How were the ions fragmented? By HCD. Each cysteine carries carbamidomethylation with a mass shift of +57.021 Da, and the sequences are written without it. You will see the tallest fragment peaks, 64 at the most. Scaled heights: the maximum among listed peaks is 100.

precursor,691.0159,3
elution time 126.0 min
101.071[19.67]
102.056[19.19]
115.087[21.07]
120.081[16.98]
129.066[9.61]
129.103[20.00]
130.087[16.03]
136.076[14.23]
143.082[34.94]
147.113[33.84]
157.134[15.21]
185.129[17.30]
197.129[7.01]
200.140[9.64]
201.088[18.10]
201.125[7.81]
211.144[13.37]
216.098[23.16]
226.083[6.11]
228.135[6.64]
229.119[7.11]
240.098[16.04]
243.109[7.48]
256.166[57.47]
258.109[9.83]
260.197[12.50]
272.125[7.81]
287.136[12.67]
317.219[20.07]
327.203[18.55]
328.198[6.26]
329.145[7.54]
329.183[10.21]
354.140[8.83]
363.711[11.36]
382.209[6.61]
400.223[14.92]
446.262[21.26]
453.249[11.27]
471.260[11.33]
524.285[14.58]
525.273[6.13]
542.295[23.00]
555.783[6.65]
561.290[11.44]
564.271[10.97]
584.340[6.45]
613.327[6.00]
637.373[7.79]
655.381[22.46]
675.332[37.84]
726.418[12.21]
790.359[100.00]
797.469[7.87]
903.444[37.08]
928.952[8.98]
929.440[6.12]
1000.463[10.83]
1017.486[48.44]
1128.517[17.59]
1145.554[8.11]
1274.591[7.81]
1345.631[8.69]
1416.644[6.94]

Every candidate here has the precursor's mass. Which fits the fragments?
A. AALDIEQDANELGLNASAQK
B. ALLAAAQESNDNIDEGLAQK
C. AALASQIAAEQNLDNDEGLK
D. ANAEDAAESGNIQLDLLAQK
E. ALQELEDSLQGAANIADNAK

Answer: C
Series b and y, matched ions: 4 for A, 2 for B, 18 for C, 1 for D and 2 for E.

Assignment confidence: firm
Fragment matches:
m/z 790.359: y7
m/z 256.166: b3
m/z 1017.486: y9
m/z 675.332: y6
m/z 903.444: y8
m/z 143.082: b2
m/z 147.113: y1
m/z 216.098: internal SQ
m/z 542.295: b6
m/z 655.381: b7
m/z 446.262: y4
m/z 115.087: a2
m/z 317.219: y3
m/z 129.103: y1-18
m/z 101.071: immonium Q
m/z 102.056: immonium E
m/z 327.203: b4
m/z 201.088: internal AE
m/z 1128.517: y10-17
m/z 185.129: internal AL
m/z 240.098: internal EQ-18
m/z 130.087: y1-17
m/z 157.134: internal AL-28
m/z 400.223: internal LASQ
m/z 524.285: b6-18
m/z 287.136: internal ASQ
m/z 260.197: y2
m/z 726.418: b8
m/z 561.290: y5
m/z 564.271: y10-18^2
m/z 1000.463: y9-17
m/z 329.183: internal SQI
m/z 258.109: internal EQ
m/z 200.140: internal NL-28
m/z 1345.631: y12
m/z 1145.554: y10
m/z 201.125: internal LD-28
m/z 272.125: internal AAE
m/z 1274.591: y11
m/z 637.373: b7-18
m/z 329.145: internal AEQ
m/z 243.109: internal QN
m/z 229.119: internal LD
m/z 228.135: internal NL
m/z 525.273: b6-17